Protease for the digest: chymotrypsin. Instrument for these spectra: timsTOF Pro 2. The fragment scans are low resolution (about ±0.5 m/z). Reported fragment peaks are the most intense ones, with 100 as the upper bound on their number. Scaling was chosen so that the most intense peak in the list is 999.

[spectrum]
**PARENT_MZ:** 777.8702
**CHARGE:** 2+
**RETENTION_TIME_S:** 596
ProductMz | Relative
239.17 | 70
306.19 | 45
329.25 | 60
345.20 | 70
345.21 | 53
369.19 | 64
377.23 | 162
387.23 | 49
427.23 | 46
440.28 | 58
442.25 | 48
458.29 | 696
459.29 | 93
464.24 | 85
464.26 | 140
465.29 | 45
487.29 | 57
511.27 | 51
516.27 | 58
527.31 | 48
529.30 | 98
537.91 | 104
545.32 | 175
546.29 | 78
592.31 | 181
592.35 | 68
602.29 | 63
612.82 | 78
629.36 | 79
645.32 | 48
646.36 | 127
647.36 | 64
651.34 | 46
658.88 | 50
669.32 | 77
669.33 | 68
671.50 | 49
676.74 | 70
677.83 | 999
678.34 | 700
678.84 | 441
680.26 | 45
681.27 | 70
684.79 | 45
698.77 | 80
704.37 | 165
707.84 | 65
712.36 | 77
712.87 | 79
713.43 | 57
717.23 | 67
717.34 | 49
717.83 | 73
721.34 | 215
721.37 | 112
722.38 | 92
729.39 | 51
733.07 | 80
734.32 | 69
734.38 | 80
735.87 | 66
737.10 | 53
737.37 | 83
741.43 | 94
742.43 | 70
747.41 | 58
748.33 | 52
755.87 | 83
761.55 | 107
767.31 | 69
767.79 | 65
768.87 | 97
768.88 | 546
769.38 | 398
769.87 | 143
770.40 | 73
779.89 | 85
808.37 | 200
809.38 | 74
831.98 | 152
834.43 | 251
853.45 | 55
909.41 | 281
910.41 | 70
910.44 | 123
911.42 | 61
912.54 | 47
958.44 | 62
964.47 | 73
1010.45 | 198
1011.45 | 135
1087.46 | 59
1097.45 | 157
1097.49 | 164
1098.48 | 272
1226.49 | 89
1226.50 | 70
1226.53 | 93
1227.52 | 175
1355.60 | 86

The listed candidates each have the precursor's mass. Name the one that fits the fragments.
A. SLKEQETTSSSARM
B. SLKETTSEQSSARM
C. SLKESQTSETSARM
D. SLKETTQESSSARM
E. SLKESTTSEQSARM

Option E: SLKESTTSEQSARM. Looking at matched b and y ions, we get 11 for A, 13 for B, 13 for C, 12 for D and 18 for E.

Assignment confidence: 0.99
Identified fragments:
| m/z | ion |
|---|---|
| 306.19 | y2 |
| 329.25 | b3 |
| 377.23 | y3 |
| 440.28 | b4-H2O |
| 458.29 | b4 |
| 459.29 | b4 isotope |
| 464.26 | y4 |
| 465.29 | y4 isotope |
| 527.31 | b5-H2O |
| 545.32 | b5 |
| 546.29 | b5 isotope |
| 592.31 | y5 |
| 629.36 | b6-NH3 |
| 646.36 | b6 |
| 647.36 | b6 isotope |
| 677.83 | y12++ |
| 704.37 | y6-NH3 |
| 721.34 | y6 |
| 729.39 | b7-H2O |
| 734.38 | y13++ |
| 747.41 | b7 |
| 768.88 | precursor-H2O++ |
| 808.37 | y7 |
| 809.38 | y7 isotope |
| 834.43 | b8 |
| 909.41 | y8 |
| 910.41 | y8 isotope |
| 1010.45 | y9 |
| 1011.45 | y9 isotope |
| 1097.49 | y10 |
| 1226.53 | y11 |